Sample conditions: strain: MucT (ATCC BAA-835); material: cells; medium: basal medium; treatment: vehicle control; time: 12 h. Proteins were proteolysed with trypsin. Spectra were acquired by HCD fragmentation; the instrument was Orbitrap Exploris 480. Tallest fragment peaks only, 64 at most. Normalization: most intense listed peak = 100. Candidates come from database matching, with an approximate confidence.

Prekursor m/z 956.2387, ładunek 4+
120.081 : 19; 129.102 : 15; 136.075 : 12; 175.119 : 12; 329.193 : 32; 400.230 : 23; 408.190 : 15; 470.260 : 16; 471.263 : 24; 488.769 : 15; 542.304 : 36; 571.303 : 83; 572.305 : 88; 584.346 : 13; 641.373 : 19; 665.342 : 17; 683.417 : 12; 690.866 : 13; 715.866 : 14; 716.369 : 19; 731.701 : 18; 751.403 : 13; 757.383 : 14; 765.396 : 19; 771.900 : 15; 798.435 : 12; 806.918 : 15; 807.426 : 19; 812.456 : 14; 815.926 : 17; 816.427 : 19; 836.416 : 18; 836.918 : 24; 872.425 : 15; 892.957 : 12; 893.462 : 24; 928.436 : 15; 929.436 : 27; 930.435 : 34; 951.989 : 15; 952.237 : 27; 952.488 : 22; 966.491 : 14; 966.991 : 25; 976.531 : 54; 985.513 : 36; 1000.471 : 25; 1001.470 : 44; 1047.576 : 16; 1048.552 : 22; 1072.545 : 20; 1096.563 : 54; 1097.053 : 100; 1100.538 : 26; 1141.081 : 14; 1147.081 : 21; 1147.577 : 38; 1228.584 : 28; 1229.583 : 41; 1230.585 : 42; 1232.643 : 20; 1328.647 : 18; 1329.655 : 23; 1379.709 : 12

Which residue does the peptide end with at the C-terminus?
The residue is arginine (R).

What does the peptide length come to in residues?
Number of residues: 34.

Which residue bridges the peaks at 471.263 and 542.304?
It works out to 71.041, which fits alanine (A) (residue mass 71.037).

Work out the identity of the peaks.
{"175.119": "y1", "329.193": "y3", "400.230": "y4", "471.263": "y5", "542.304": "y6", "641.373": "y7", "976.531": "y10", "488.769": "y10^2", "1047.576": "y11", "1232.643": "y13", "1379.709": "y14", "771.900": "y15^2", "836.416": "y16^2", "892.957": "y17^2", "966.491": "y18^2", "1147.081": "y21^2", "872.425": "b7", "985.513": "b8", "1072.545": "b9", "665.342": "b11^2", "715.866": "b12^2", "765.396": "b13^2", "815.926": "b14^2", "806.918": "b14-18^2", "951.989": "precursor-17^4", "408.190": "int PYF", "120.081": "imm F", "136.075": "imm Y", "716.369": "b12^2+i", "807.426": "b14-18^2+i", "816.427": "b14^2+i", "836.918": "y16^2+i", "893.462": "y17^2+i", "952.237": "precursor-17^4+i", "952.488": "precursor-17^4+2i", "966.991": "y18^2+i", "1147.577": "y21^2+i"}

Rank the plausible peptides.
1. MDLVQREISKETVTPYFIEYFGQAPTHVAAAPGR	99%

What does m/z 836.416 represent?
m/z 836.416 corresponds to y16^2, i.e. the last 16 residues (EYFGQAPTHVAAAPGR), charge 2+.

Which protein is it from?
Galactokinase (Amuc_0969, B2UQR6), residues 1 to 34.

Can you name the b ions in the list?
b7, b8, b9, b11, b12, b13 and b14.